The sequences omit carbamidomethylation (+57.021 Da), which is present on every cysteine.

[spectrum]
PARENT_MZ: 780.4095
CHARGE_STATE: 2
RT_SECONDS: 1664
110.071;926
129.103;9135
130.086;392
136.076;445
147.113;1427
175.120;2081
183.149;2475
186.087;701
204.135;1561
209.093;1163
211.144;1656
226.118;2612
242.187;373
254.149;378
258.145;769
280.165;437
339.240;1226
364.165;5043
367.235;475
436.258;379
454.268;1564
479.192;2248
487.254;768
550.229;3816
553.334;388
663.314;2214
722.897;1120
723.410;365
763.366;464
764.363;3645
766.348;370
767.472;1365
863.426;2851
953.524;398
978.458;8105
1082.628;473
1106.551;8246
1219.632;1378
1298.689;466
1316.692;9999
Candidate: DKPLKDVTIADCGK (99%)
Formula: C66H114N18O23S
Share of listed intensity explained: 86%
Order taken from the database: none
Explained peaks: 1316.692 [y12], 129.103 [y1-H2O], 1106.551 [y10], 978.458 [y9], 364.165 [y3], 550.229 [y5], 764.363 [y7], 863.426 [y8], 226.118 [b2-H2O], 183.149 [PL-CO internal], 479.192 [y4], 663.314 [y6], 211.144 [PL internal], 454.268 [b4], 204.135 [y2], 147.113 [y1], 1219.632 [y11], 339.240 [KPL internal], 722.897 [y13(2+)], 1298.689 [y12-H2O], 130.086 [y1-NH3], 553.334 [PLKDV internal], 436.258 [b4-H2O], 242.187 [LK internal]

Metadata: The sample comes from Ovis aries. The sample: material: primary lymphatic muscle cells (cultured); medium: DMEM high glucose with 10% fetal bovine serum; pooling: cells pooled from three sheep by leg of origin. The digest was prepared with trypsin. Note that the instrument was Q Exactive.